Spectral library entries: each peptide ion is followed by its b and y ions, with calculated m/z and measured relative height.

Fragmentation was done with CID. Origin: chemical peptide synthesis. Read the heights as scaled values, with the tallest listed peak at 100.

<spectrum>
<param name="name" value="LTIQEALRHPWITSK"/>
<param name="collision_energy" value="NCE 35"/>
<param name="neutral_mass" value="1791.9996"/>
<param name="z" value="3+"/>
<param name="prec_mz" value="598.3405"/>
<mz_array>215.139 234.145 335.193 366.208 434.737 448.277 456.282 463.277 512.788 531.806 569.330 580.333 585.324 604.849 634.356 656.361 669.370 673.372 729.914 731.409 733.399 769.445 780.438 789.941 823.954 840.465 868.468 925.547 1062.605</mz_array>
<intensity_array>5 2 2 18 1 2 2 3 7 11 14 29 10 3 6 1 20 5 9 16 42 2 12 100 15 43 4 6 10</intensity_array>
<assignment>"b2" "y2" "y3" "y6(2+)" "y7(2+)" "y4" "b4" "b8(2+)" "y8(2+)" "b9(2+)" "y9(2+)" "b10(2+)" "b5" "y10(2+)" "y5" "b6" "y11(2+)" "b11(2+)" "b12(2+)" "y6" "y12(2+)" "b7" "b13(2+)" "y13(2+)" "b14(2+)" "y14(2+)" "y7" "b8" "b9"</assignment>
</spectrum>

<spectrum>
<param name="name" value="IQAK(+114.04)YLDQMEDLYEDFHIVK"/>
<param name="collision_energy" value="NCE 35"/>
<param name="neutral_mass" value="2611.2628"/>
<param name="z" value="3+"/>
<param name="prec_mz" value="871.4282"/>
<mz_array>313.187 359.265 444.235 473.753 496.324 525.766 555.325 582.308 603.303 639.822 643.393 667.824 704.343 718.388 725.338 758.420 769.863 781.880 831.472 833.893 863.411 887.462 891.406 927.933 946.499 947.948 985.446 1029.480 1050.526 1058.980 1074.558 1127.510 1150.549 1163.609 1184.052 1205.598 1233.586 1250.097 1278.636 1334.641 1407.679 1449.668 1538.720 1562.752 1666.778 1781.805</mz_array>
<intensity_array>7 8 1 3 15 10 14 11 4 6 24 3 6 15 13 30 12 9 23 100 1 51 22 2 17 27 6 48 81 4 10 18 52 18 29 6 32 7 20 3 12 6 5 3 2 2</intensity_array>
<assignment>"b3" "y3" "y7(2+)" "b7(2+)" "y4" "y8(2+)" "b4" "y9(2+)" "b9(2+)" "y10(2+)" "y5" "b10(2+)" "y11(2+)" "b5" "b11(2+)" "y6" "y12(2+)" "b12(2+)" "b6" "y13(2+)" "b13(2+)" "y7" "y14(2+)" "b14(2+)" "b7" "y15(2+)" "b15(2+)" "y16(2+)" "y8" "b16(2+)" "b8" "b17(2+)" "y17(2+)" "y9" "b18(2+)" "b9" "b19(2+)" "y19(2+)" "y10" "b10" "y11" "b11" "y12" "b12" "y13" "y14"</assignment>
</spectrum>

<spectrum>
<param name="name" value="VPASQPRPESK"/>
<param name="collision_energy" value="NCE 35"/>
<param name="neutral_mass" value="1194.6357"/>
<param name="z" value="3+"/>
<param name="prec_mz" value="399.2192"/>
<mz_array>197.128 234.145 481.756 500.265 548.791</mz_array>
<intensity_array>4 11 27 33 100</intensity_array>
<assignment>"b2" "y2" "b9(2+)" "y9(2+)" "y10(2+)"</assignment>
</spectrum>

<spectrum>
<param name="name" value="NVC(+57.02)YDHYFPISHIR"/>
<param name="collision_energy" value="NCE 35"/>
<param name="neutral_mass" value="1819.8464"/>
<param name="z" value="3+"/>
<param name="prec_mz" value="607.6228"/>
<mz_array>214.119 361.719 374.149 425.262 435.253 476.685 512.294 537.213 550.219 585.314 598.745 625.378 642.828 722.431 724.359 789.298 804.375 853.909 869.499 952.362 1099.430</mz_array>
<intensity_array>3 9 2 2 1 1 8 1 3 5 4 3 2 17 5 1 100 2 2 2 5</intensity_array>
<assignment>"b2" "y6(2+)" "b3" "y3" "y7(2+)" "b7(2+)" "y4" "b4" "b8(2+)" "y9(2+)" "b9(2+)" "y5" "y10(2+)" "y6" "y11(2+)" "b6" "y12(2+)" "y13(2+)" "y7" "b7" "b8"</assignment>
</spectrum>